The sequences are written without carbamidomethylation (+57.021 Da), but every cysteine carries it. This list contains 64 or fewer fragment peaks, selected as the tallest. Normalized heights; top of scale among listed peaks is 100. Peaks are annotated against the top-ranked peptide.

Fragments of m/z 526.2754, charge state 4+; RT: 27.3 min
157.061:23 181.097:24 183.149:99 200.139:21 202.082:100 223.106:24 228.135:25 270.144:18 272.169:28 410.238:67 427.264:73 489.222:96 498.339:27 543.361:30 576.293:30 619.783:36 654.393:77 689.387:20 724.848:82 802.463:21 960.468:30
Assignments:
- 200.139: internal-QV-CO
- 228.135: internal-QV
- 272.169: y2
- 410.238: b4-NH3
- 427.264: b4
- 489.222: y4
- 619.783: y10²⁺
- 654.393: b6
- 724.848: y12²⁺
Rank 1: KGLQVQPLTETRFDGCPR
Chance of being right: 0.90
PTMs: only the fixed ones; Elemental formula: C90H148N28O28S; Theoretical neutral mass: 2101.0739 Da; Matched intensity: 53%; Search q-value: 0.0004; Protein: Venom protein (A0A646QE43); Position in protein: 168-185; Observed mass: 2101.072 Da; Stretches of unproven order: K1-Q4, V5-Q6, P7-L8, T9-D14, G15-C16, P17-R18

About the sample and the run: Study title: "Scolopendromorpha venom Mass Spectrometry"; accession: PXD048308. Recorded for this sample: organism: Hemiscolopendra marginata; material: whole venom; extract: tryptic digest with spiked E. coli protein standards. The digest was prepared with trypsin. The measurements were made on Q Exactive HF.